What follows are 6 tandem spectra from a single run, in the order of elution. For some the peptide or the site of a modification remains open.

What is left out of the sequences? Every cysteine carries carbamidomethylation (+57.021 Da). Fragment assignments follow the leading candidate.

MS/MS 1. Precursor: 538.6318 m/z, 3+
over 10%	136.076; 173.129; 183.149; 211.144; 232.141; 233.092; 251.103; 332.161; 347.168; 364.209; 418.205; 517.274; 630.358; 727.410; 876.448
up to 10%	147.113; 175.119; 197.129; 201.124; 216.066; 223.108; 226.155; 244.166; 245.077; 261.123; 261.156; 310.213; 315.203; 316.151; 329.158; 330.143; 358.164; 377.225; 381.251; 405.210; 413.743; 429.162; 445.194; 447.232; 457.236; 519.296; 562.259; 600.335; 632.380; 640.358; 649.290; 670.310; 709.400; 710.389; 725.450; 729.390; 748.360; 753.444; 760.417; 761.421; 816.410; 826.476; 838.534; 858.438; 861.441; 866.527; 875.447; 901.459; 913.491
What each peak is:
y(1) +R: 175.119
y(4) +GQS: 447.232
y(5) +D: 562.259
y(6) +S: 649.290
y(7) +V: 748.360
y(8) +I: 861.441
b(5): 640.358
b(6) +I: 753.444
b(6) 2+: 377.225
b(7) +I: 866.527
a(6): 725.450
a(7): 838.534
Candidates: {"ICRPLIIVSDGQSR": "probable, 90%"}
Precursor mass error: +1.0 ppm | Source protein: DNA-directed RNA polymerase III subunit RPC2 (RET1, P22276) | Position in protein: 608-621 | Observed mass: 1612.874 Da

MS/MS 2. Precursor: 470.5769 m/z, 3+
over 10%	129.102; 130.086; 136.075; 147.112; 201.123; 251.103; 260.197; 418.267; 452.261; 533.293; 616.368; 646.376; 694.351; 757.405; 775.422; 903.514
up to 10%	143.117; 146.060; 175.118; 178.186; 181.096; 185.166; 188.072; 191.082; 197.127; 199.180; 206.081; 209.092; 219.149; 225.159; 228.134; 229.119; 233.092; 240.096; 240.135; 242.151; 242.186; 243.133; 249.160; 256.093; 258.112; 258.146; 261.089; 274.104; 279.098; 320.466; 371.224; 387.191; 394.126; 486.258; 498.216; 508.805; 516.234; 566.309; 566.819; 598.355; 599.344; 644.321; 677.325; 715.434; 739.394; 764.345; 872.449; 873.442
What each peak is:
y(1) +K: 147.112
y(2) +I: 260.197
y(4) +SA: 418.267
y(5) +D: 533.293
y(6) +I: 646.376
y(7) +E: 775.422
y(8) +K: 903.514
y(8) 2+: 452.261
y(9) 2+ +L: 508.805
y(10) 2+ +D: 566.309
b(2) +DY: 279.098
b(3) +D: 394.126
b(6) +LKE: 764.345
y(1)-H2O: 129.102
y(1)-NH3: 130.086
y(2)-H2O: 242.186
y(4)-NH3 2+: 201.123
y(5)-H2O 2+: 258.146
y(7)-H2O: 757.405
b(2)-H2O: 261.089
a(2): 251.103
internal-DL: 229.119
internal-EI: 243.133
internal-DSA-H2O: 256.093
internal-DSA: 274.104
internal-IDSA: 387.191
internal-DLKE: 486.258
Y immonium: 136.075
Candidates: {"DYDLKEIDSAIK": "secure, 99%"}
Precursor mass error: +0.2 ppm | Source protein: SRP-independent targeting protein 3 (PHO88, P38264) | Position in protein: 86-97 | Observed mass: 1408.709 Da

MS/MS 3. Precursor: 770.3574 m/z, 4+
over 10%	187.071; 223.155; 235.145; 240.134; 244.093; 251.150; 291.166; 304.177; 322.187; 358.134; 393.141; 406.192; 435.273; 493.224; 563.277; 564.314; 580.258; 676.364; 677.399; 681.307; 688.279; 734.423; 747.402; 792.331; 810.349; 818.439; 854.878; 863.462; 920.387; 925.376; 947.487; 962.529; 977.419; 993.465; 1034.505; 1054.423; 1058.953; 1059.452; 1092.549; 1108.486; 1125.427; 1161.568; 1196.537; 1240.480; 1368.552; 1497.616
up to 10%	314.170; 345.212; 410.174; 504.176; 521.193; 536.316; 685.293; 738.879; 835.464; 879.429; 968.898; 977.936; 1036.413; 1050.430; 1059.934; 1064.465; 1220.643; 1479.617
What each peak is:
y(3) +GSK: 291.166
y(4) +D: 406.192
y(5) +S: 493.224
y(6) +S: 580.258
y(7) +T: 681.307
y(8) +E: 810.349
y(9) +D: 925.376
y(10) +E: 1054.423
y(12) +DA: 1240.480
y(14) +EK: 1497.616
y(17) 2+ +DQV: 920.387
y(18) 2+ +N: 977.419
y(19) 2+ +Y: 1058.953
y(20) 2+ +V: 1108.486
b(2) +HL: 251.150
b(3) +A: 322.187
b(4) +L: 435.273
b(5) +E: 564.314
b(6) +I: 677.399
b(7) +G: 734.423
b(8) +E: 863.462
b(9) +V: 962.529
y(8)-H2O: 792.331
y(10)-H2O: 1036.413
y(14)-H2O: 1479.617
y(18)-NH3 2+: 968.898
y(19)-NH3 2+: 1050.430
b(3)-H2O: 304.177
a(2): 223.155
a(5): 536.316
a(8): 835.464
internal-GE: 187.071
internal-DQ: 244.093
internal-ALE: 314.170
internal-NDQ: 358.134
internal-YND: 393.141
y(19) 2+ M+1: 1059.452
Candidates: {"HLALEIGEVYNDQVEKDAEDETSSDGSK": "secure, 99%"}
Precursor mass error: +1.8 ppm | Source protein: 26S proteasome regulatory subunit RPN1 (RPN1, P38764) | Position in protein: 156-183 | Observed mass: 3077.400 Da

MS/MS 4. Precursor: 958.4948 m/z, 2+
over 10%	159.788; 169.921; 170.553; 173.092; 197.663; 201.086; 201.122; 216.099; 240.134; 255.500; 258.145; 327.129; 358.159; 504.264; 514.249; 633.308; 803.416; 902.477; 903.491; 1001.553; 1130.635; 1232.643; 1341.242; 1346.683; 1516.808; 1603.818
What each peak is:
y(4): 504.264
y(5) +E: 633.308
y(7) +GI: 803.416
y(8) +V: 902.477
y(9) +V: 1001.553
b(2) +AE: 201.086
y(2)-H2O: 258.145
a(2): 173.092
internal-LS: 201.122
internal-NT: 216.099
internal-IED: 358.159
Candidates: {"AELSGLNTEVVGIEDIEK": "probable, 90%"}
Precursor mass error: -1.9 ppm | Source protein: Small ribosomal subunit protein uS15m (MRPS28, P21771) | Position in protein: 113-130 | Observed mass: 1914.975 Da

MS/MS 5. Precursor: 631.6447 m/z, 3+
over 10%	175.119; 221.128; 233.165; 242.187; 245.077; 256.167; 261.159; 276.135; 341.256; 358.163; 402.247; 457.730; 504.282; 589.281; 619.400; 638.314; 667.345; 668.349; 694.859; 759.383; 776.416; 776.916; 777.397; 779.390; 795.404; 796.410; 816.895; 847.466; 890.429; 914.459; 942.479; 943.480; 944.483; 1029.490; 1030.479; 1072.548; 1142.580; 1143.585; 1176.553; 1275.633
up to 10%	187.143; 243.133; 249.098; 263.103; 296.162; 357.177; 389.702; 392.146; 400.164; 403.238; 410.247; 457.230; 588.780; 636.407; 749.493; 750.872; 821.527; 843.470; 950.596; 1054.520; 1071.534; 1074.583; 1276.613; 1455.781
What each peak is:
y(1) +R: 175.119
y(3) +QV: 402.247
y(6) +PYD: 777.397
y(7) +H: 914.459
y(7) 2+: 457.730
y(8) +D: 1029.490
y(9) +F: 1176.553
y(9) 2+: 588.780
y(10) +V: 1275.633
y(10) 2+: 638.314
y(11) 2+ +L: 694.859
y(12) 2+ +E: 759.383
y(13) 2+ +D: 816.895
y(14) 2+ +F: 890.429
b(2) +LF: 261.159
y(12)-NH3 2+: 750.872
a(2): 233.165
internal-DE: 245.077
internal-DEL: 358.163
internal-FDE: 392.146
internal-FDH: 400.164
Candidates: {"LFDELVFDHPYDQVR": "secure, 99%"}
Precursor mass error: +1.0 ppm | Source protein: Proteasome activator BLM10 (BLM10, P43583) | Position in protein: 1784-1798 | Observed mass: 1891.912 Da

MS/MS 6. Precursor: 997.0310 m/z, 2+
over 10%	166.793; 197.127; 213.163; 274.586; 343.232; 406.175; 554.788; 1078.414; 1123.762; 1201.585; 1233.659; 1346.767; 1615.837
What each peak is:
y(3) +PVK: 343.232
y(11): 1233.659
y(12) +I: 1346.767
internal-PV: 197.127
internal-YNQ: 406.175
Candidates: {"AGLYNQISQAFACLLPVK": "uncertain, 60%"}
Observed mass: 1992.047 Da

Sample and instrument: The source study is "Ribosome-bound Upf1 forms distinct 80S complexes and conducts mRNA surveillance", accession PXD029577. The sample originates from Saccharomyces cerevisiae. The sample: method: Orbitrap Fusion Lumos, C-terminal FLAG tag dataset. Digestion was done with trypsin.